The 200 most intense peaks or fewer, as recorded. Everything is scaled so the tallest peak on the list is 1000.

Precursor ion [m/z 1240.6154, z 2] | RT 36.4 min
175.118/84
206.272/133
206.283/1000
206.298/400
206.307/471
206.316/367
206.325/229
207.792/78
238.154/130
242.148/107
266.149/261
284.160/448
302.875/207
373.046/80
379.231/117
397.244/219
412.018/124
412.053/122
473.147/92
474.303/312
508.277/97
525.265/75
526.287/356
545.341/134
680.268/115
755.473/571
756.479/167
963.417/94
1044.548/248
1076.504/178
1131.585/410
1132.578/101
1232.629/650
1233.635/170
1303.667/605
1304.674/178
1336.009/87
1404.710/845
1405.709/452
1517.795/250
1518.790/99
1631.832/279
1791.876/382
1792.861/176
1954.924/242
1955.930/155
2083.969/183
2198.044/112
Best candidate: [+42.0106]-LQLEYC[+57.0215]NLTATSC[+57.0215]EPLASVLR
Estimated confidence: 70%
Also possible: another sequence or form (confidence 30%)
Labelled peaks:
1404.710 y13
1232.629 y11
1303.667 y12
755.473 y7
1405.709 y13+i
284.160 b2
1131.585 y10
1791.876 y16
526.287 b4
474.303 y4
1631.832 y15
266.149 b2-H2O
1517.795 y14
1044.548 y9
1954.924 y17
397.244 b3
2083.969 y18
1076.504 b8
1304.674 y12+i
1233.635 y11+i
756.479 y7+i
1955.930 y17+i
545.341 y5
379.231 b3-H2O
242.148 internal QL
1518.790 y14+i
508.277 b4-H2O
963.417 b7
175.118 y1

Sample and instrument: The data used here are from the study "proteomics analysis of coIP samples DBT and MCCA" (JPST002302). Source organism: Mus musculus. The sample: treatment: anti-MCCA antibody pull-down. Proteins were digested with trypsin. Mass spectrometer: Q Exactive. Fragmentation method: HCD.